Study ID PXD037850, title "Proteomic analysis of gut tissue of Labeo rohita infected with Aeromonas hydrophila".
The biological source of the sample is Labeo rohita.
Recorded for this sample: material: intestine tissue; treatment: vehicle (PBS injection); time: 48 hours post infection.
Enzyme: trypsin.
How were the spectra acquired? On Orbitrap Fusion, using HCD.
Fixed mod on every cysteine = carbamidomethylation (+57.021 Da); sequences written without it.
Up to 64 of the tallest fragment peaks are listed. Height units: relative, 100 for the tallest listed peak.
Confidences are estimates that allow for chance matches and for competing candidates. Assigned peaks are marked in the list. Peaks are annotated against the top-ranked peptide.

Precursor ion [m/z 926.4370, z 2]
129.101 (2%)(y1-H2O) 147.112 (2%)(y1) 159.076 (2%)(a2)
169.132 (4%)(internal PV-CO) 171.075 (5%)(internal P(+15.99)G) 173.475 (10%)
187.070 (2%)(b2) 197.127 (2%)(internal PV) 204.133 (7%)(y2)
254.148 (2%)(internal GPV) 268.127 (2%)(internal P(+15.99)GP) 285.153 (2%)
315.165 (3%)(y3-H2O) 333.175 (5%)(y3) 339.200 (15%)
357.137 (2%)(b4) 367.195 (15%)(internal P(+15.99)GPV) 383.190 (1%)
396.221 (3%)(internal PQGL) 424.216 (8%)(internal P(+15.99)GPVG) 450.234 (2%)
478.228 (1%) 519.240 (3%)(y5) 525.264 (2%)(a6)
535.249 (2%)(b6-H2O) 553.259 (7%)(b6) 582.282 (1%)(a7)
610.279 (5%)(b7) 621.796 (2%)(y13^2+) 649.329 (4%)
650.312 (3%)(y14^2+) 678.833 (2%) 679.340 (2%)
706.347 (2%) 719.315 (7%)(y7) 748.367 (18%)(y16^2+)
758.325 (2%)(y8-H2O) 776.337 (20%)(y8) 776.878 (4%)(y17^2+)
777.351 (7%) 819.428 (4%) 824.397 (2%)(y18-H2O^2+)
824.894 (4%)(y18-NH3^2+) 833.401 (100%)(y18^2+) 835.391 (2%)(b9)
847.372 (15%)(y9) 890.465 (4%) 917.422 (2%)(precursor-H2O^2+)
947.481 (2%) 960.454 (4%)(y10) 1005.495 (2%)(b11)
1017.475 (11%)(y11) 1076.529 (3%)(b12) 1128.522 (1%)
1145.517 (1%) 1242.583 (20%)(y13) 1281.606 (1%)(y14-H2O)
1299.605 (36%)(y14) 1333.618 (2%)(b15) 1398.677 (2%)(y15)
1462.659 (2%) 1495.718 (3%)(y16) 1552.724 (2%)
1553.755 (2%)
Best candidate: GEP(+15.99)GPVGPQGLAGP(+15.99)SGEEGK (more likely than not, 75%) / none of these (less likely, 25%)